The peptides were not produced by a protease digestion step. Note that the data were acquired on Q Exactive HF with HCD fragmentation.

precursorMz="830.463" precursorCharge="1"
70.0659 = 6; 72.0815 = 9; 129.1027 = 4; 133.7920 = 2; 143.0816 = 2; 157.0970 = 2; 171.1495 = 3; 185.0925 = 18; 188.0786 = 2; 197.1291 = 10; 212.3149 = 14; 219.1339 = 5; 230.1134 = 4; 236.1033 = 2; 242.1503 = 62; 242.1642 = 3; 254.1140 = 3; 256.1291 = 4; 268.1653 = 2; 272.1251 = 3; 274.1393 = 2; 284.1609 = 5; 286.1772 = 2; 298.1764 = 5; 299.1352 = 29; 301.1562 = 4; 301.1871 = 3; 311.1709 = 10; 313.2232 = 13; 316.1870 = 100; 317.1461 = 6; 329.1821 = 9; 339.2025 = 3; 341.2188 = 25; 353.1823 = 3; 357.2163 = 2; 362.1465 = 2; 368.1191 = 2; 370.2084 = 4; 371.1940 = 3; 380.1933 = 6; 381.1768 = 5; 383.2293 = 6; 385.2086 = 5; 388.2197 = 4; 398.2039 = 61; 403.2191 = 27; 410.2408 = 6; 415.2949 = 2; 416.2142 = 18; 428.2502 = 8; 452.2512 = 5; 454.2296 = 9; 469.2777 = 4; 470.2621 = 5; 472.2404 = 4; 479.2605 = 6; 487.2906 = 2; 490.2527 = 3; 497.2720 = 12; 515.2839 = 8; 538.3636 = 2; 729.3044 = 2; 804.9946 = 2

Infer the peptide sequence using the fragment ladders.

The 1+ precursor ion, m/z 830.463, has neutral mass 829.456 Da.

Stepping through the y ions from the C-terminus, beginning from water plus a proton (19.018):
y2 219.1339: +200.1161 = a gap that fits L/I + S, or T + V (order open)
y3 316.1870: +97.0531 = P
y4 403.2191: +87.0321 = S
y5 490.2527: +87.0336 = S
How far from the last y ion to MH+? 340.21 = residues not identified by this step

Series: b; read from: N-terminus; start: a proton (1.007):
b2 143.0816: +142.0743 = possibly A + A
b3 242.1503: +99.0687 = V
b4 341.2188: +99.0685 = V
b5 428.2502: +87.0314 = S
b6 515.2839: +87.0337 = S
(MH+ - H2O) less the final b ion: 297.17 = residues not identified by this step

Together the steps give [142.0743]VVSSP[200.1161], with each open stretch written as its mass.

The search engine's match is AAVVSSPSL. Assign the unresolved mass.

- AA: calculated 142.074, observed 142.0743
- SL: calculated 200.116, observed 200.1161
Peptide mass: 829.455 Da (calculated).

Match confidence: very strong, 99%
Identified fragments:
y3: 316.1870
b3: 242.1503
y4: 403.2191
b4: 341.2188
SP internal: 185.0925
a4: 313.2232
b6-H2O: 497.2720
V immonium: 72.0815
b6: 515.2839
b5: 428.2502
b5-H2O: 410.2408
P immonium: 70.0659
y3-H2O: 298.1764
y4-H2O: 385.2086
y2: 219.1339
y5-H2O: 472.2404
VSS-H2O internal: 256.1291
y5: 490.2527
SSP internal: 272.1251
SSP-H2O internal: 254.1140
VSSP internal: 371.1940
VSS internal: 274.1393
SP-CO internal: 157.0970
b2: 143.0816
AVVS internal: 357.2163
a6: 487.2906
VVS-H2O internal: 268.1653
VVS internal: 286.1772